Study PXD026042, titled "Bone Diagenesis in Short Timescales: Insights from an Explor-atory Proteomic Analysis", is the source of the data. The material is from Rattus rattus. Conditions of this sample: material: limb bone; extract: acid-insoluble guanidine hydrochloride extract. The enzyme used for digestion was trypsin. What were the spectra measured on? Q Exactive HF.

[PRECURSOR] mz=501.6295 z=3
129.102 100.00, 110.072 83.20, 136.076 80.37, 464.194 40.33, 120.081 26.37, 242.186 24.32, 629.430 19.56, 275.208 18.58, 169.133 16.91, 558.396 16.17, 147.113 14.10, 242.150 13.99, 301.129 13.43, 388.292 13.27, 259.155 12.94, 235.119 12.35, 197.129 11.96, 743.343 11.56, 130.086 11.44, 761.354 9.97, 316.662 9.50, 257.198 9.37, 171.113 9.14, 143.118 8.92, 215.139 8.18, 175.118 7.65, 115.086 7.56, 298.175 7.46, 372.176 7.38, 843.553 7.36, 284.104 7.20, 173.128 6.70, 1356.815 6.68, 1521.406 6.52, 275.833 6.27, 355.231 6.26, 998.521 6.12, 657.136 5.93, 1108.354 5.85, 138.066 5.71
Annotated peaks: 147.113 -> y1 +K; 275.208 -> y2 +K; 388.292 -> y3 +L; 558.396 -> y5 +GI; 629.430 -> y6 +A; 843.553 -> y8 +TL; 464.194 -> b3 +YYH; 761.354 -> b6 +PVT; 129.102 -> y1-H2O; 130.086 -> y1-NH3; 257.198 -> y2-H2O; 743.343 -> b6-H2O; 372.176 -> b6-H2O++; 143.118 -> internal GI-CO; 169.133 -> internal PV-CO; 171.113 -> internal GI; 197.129 -> internal PV; 215.139 -> internal TL; 235.119 -> internal HP; 242.150 -> internal LAG; 242.186 -> internal LK; 298.175 -> internal PVT; 301.129 -> internal YH; 355.231 -> internal LAGI; 110.072 -> imm. H; 136.076 -> imm. Y
Putative peptide: YYHPVTLAGILKK
Conf.: probable
Runners-up: YHYPVTLAGILKK (outside chance)
Two adjacent residues could be the other way round.
Mods: none
Molecular formula: C73H115N17O17
Calculated mass: 1501.8657 Da
Precursor error: +0.7 ppm
Matched intensity: 83%
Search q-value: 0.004
Observed mass: 1501.867 Da